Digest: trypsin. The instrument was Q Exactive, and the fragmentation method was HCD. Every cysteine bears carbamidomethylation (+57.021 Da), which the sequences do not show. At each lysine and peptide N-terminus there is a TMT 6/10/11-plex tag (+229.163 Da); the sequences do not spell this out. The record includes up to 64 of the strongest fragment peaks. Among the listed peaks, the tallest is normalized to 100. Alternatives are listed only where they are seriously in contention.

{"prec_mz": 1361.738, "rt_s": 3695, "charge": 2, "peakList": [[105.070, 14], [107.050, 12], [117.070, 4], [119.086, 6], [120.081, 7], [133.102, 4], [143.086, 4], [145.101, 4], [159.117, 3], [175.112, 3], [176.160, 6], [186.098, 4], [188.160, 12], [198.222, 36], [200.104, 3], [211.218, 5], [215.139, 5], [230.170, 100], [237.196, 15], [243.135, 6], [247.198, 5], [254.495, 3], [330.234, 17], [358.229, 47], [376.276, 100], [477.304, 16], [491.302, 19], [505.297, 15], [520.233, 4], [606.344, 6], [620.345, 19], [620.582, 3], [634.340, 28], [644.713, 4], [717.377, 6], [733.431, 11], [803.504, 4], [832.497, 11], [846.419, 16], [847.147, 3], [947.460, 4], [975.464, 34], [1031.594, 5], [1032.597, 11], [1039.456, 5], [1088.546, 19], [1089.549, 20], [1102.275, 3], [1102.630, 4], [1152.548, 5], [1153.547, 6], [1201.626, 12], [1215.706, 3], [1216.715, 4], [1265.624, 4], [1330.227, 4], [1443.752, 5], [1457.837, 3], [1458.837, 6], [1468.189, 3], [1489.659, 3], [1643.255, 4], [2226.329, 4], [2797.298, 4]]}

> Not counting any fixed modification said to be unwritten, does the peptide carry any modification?
Yes. Modification entry: oxidation on M4.

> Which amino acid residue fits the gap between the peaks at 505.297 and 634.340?
Here the gap is 129.043, a match for glutamate (E) with its residue mass of 129.043.

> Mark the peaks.
230.170 = intact tag, 376.276 = y1, 358.229 = b1, 975.464 = b6-CH4SO, 634.340 = b3, 1089.549 = b7-CH4SO M+1, 491.302 = y2, 1088.546 = b7-CH4SO, 620.345 = y3, 330.234 = a1, 846.419 = b5-CH4SO, 477.304 = a2, 505.297 = b2, 1201.626 = b8-CH4SO, 832.497 = y5, 733.431 = y4, 120.081 = imm. F, 1153.547 = b7 M+1, 606.344 = a3, 717.377 = b4-CH4SO, 243.135 = int EL, 1031.594 = y7, 1039.456 = b6, 1443.752 = b10-CH4SO, 1152.548 = b7, 215.139 = int EL-CO, 1216.715 = y9 M+1, 1102.630 = y8, 1265.624 = b8, 1215.706 = y9, 200.104 = int AQ, 1457.837 = y11

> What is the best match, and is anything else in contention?
QFEM(ox)EELILELAAQVLEDK
Probability: 99%
Other possibilities: none in contention

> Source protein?
Calsequestrin-1 (Casq1, O09165), residues 84 to 102.

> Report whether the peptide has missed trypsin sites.
Zero missed sites.

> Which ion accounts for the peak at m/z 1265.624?
It is b8 at m/z 1265.624: the first 8 residues (QFEMEELI), charge 1+.